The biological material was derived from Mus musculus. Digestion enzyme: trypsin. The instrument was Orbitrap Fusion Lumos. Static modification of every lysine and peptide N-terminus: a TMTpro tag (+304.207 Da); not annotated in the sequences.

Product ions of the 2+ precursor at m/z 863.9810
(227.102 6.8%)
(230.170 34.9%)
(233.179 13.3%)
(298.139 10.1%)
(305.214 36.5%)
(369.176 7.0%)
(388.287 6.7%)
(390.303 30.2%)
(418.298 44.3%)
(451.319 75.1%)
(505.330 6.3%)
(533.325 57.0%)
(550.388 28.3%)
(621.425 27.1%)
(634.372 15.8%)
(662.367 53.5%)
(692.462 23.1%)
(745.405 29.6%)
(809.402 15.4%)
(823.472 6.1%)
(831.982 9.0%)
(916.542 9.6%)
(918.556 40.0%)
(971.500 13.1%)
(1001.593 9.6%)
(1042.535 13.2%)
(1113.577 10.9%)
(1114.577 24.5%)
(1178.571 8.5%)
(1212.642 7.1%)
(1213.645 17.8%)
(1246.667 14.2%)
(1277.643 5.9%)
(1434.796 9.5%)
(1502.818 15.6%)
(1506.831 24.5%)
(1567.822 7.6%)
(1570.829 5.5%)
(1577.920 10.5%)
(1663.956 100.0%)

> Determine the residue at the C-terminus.
Lysine, K.

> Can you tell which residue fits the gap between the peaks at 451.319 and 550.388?
Gap of 99.069 observed, consistent with residue mass 99.068 for valine (V).

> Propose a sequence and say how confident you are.
IDEM(ox)PEAAVK
Confidence in the match: 0.99

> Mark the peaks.
int. PE (227.102), int. PEA (298.139), whole tag (305.214), int. PEAA (369.176), a1 (390.303), b1 (418.298), y1 (451.319), a2 (505.330), b2 (533.325), y2 (550.388), y3 (621.425), a3 (634.372), b3 (662.367), y4 (692.462), b4-CH4SO (745.405), b4 (809.402), prec-CH4SO^2+ (831.982), y6 (918.556), b6-CH4SO (971.500), y7-CH4SO (1001.593), b7-CH4SO (1042.535), b8-CH4SO (1113.577), b9-CH4SO (1212.642)

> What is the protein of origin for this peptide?
Hepatoma-derived growth factor (Hdgf, P51859), residues 30 to 39.

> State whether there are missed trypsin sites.
No, none.